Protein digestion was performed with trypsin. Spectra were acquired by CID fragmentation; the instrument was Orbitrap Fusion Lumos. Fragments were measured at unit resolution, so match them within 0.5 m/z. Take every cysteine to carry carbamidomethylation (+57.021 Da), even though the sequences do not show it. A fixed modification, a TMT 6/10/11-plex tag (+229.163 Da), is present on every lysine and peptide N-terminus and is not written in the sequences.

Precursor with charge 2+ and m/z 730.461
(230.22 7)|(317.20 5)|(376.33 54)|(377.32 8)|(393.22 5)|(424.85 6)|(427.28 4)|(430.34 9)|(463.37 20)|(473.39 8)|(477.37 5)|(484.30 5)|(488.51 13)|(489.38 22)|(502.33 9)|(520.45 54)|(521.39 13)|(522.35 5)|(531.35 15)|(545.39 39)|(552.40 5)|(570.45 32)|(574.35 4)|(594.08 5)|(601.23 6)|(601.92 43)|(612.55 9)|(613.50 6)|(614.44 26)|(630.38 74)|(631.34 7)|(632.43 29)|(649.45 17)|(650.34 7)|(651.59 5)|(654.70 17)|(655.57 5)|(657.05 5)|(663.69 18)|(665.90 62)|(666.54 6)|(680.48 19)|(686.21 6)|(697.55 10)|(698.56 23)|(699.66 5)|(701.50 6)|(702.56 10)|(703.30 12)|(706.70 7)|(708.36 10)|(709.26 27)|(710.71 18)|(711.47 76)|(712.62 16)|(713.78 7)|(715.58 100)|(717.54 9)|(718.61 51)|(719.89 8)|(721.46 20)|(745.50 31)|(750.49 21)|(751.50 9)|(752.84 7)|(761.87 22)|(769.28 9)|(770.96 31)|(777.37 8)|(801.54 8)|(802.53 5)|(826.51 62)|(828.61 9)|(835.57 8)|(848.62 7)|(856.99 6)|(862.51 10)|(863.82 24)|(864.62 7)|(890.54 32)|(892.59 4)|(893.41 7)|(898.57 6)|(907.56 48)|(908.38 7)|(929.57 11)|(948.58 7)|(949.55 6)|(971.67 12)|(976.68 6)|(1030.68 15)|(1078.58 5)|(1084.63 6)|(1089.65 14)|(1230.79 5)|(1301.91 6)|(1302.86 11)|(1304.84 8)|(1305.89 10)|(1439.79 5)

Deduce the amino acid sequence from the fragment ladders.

The precursor's neutral mass is 1458.907 Da, given m/z 730.461 and charge 2+.

Take water plus a proton (19.018) as the start and read the y series from the C-terminus:
y1 376.33: +357.31 = K(+229.16)
y2 489.38: +113.05 = L/I
y4 715.58: +226.20 = a gap that may be E + P, or L/I + L/I (this step gives no order)
y5 828.61: +113.03 = L/I
y6 929.57: +100.96 = T
y7 1030.68: +101.11 = T
The gap from the last y ion to the whole peptide (MH+) is 429.23, which corresponds to a gap that may be A + E, or L/I + S, or T + V, after taking off the terminal +229.16 (this step gives no order)

With a proton (1.007) as the starting point, the b ladder from the N-terminus reads:
b1 317.20: +316.19 = S with the terminal +229.16
b2 430.34: +113.14 = L/I
b3 531.35: +101.01 = T
b4 632.43: +101.08 = T
b5 745.50: +113.07 = L/I
b7 971.67: +226.17 = a gap that may be E + P, or L/I + L/I (this step gives no order)
b8 1084.63: +112.96 = L/I
Gap between the last b ion and the whole peptide (MH+, less water): 357.27 = K(+229.16)

What the steps support is SLTTL{226.17}LK; they leave the rest open. I and L are not distinguished.

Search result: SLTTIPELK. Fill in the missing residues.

Gap 226.17 -> PE (226.095)
Its calculated mass is 1458.906 Da, and the precursor gives 1458.907.

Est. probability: 99%
Peak assignments:
317.20: b(1)
376.33: y(1)
377.32: y(1) isotope
430.34: b(2)
489.38: y(2)
531.35: b(3)
614.44: b(4)-H2O
632.43: b(4)
697.55: y(4)-H2O
698.56: y(4)-NH3
699.66: y(4)-NH3 isotope
715.58: y(4)
717.54: a(5)
721.46: p-H2O++
745.50: b(5)
828.61: y(5)
929.57: y(6)
971.67: b(7)
1030.68: y(7)
1084.63: b(8)